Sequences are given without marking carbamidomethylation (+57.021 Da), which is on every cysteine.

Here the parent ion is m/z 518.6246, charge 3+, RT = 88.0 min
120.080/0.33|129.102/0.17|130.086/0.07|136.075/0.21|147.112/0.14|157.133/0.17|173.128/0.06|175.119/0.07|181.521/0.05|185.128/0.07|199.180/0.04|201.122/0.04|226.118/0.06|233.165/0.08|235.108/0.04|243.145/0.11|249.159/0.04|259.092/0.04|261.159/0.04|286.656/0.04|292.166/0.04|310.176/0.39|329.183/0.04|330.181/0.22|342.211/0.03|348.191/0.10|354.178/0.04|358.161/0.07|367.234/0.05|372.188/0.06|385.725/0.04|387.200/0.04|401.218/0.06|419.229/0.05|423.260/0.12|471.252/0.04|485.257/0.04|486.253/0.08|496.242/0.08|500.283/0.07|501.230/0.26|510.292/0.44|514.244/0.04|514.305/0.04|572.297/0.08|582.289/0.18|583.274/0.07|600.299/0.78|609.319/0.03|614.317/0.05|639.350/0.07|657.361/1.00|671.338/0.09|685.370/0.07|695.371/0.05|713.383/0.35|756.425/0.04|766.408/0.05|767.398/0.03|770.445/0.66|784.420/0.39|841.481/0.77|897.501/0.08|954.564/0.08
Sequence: NKEEVLALFSLYK (prob. 99%)
Modified residues: none; Calculated monoisotopic mass: 1552.8501 Da; Precursor error: +1.2 ppm; Share of listed intensity explained: 86%; Order not shown by the fragments: N1-K2
Peak annotations: 147.112 y1, 310.176 y2, 423.260 y3, 510.292 y4, 657.361 y5, 329.183 y5(2+), 770.445 y6, 385.725 y6(2+), 841.481 y7, 954.564 y8, 243.145 b2, 372.188 b3, 501.230 b4, 600.299 b5, 713.383 b6, 784.420 b7, 897.501 b8, 129.102 y1-H2O, 130.086 y1-NH3, 292.166 y2-H2O, 639.350 y5-H2O, 226.118 b2-NH3, 354.178 b3-H2O, 582.289 b5-H2O, 583.274 b5-NH3, 695.371 b6-H2O, 348.191 b6-H2O(2+), 766.408 b7-H2O, 767.398 b7-NH3, 756.425 a7, 157.133 internal-LA-CO, 173.128 internal-SL-CO, 185.128 internal-LA, 201.122 internal-SL, 233.165 internal-LF-CO, 235.108 internal-FS, 259.092 internal-EE, 261.159 internal-LF, 358.161 internal-EEV, 419.229 internal-ALFS, 486.253 internal-KEEV, 120.080 immonium F, 136.075 immonium Y

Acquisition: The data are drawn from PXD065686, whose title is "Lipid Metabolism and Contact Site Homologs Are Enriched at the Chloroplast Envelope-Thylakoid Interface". The sample comes from Lathyrus oleraceus. The study asks how lipids move from the chloroplast envelope to the thylakoid membrane, testing for direct membrane contacts. Pea chloroplast membranes were split into inner envelope and thylakoid fractions and then separated on continuous sucrose gradients. Serial gradient fractions were profiled by proteomics to find proteins enriched in an intermediate-density membrane population. Recorded for this sample: material: chloroplast membrane fraction; extract: sucrose gradient membrane fraction, in-gel tryptic digest. Protease used: trypsin. Data acquired on Orbitrap Eclipse.